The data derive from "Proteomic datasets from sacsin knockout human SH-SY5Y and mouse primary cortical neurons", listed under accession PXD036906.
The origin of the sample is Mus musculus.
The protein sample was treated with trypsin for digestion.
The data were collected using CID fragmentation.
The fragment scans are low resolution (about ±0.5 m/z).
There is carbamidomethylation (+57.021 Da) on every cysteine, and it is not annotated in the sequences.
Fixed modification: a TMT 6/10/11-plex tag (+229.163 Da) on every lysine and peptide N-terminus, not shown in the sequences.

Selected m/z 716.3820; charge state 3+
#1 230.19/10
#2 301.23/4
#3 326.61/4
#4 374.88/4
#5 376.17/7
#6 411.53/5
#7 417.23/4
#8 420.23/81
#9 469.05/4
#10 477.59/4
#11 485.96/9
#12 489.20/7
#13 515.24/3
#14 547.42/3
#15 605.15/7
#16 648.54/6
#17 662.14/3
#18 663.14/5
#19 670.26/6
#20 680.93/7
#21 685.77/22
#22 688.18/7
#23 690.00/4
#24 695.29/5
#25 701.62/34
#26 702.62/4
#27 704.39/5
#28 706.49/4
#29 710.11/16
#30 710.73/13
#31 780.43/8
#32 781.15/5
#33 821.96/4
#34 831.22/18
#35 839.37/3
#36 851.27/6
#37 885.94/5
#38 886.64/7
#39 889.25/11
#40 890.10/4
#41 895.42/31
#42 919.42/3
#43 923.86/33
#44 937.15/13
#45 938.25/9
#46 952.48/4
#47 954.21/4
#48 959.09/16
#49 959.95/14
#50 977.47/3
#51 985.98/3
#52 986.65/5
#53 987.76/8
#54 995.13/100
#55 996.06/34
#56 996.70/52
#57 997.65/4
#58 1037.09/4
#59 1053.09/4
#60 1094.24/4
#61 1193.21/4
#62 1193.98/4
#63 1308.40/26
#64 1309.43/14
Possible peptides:
1. AGQTTYSGVVDCFRK, probability 0.99
Modified residues: only the fixed ones | Calculated mass: 2146.1247 Da | Explained intensity: 55% | Bonds covered: 12 of 14 | Source protein: Electrogenic aspartate/glutamate antiporter SLC25A12, mitochondrial (Slc25a12, Q8BH59) | Residues: 552-566 | Organism: Mus musculus | Observed mass: 2146.124 Da
Assignments:
376.17  y1+ +K
839.37  y4+ +CFR
420.23  y4++
954.21  y5+ +D
477.59  y5++
605.15  y8++ +GVV
648.54  y9++ +S
780.43  y11++ +TY
831.22  y12++ +T
895.42  y13++ +Q
923.86  y14++ +G
485.96  b3+ +AGQ
688.18  b5+ +TT
851.27  b6+ +Y
995.13  b8+ +SG
1094.24  b9+ +V
1308.40  b11+ +VD
469.05  b3-NH3+
710.11  prec-H2O+++
996.06  b8+ M+1
1309.43  b11+ M+1